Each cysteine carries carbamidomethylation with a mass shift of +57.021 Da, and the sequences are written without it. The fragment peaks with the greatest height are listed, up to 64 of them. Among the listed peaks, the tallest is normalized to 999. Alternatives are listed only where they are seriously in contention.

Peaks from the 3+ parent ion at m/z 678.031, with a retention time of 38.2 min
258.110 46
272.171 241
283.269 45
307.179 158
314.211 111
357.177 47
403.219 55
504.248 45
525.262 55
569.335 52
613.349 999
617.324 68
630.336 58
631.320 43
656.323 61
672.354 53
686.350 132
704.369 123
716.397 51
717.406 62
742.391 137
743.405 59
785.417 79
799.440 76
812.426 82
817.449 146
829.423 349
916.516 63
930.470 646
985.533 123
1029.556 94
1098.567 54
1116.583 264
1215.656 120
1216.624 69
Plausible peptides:
- TVLFDGALVSVTSEPLMPR (very high, 99%)
Modifications: none; Formula: C91H150N22O28S; Calculated mass: 2031.0711 Da; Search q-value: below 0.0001; Protein: SNF2/helicase domain protein (MXAN_2258, Q1DA44); Order not shown by the fragments: T1-L3, F4-A7, P15-L16, P18-R19
Interpreted peaks:
ion	m/z
y2	272.171
y3	403.219
y5	613.349
y5 2+	307.179
y6	742.391
y7	829.423
y8	930.470
y9	1029.556
y10	1116.583
y11	1215.656
b3	314.211
b7	704.369
b8	817.449
b9	916.516
y10-H2O	1098.567
b7-H2O	686.350
b8-H2O	799.440
b10-H2O	985.533
precursor-NH3 3+	672.354
internal DGAL	357.177

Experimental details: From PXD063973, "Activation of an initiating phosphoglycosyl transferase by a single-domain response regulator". The biological material was derived from Myxococcus xanthus DK 1622. The sample: strain: DK1622 background; material: cells. Protease used: trypsin. Measured on Orbitrap Exploris 480 (HCD).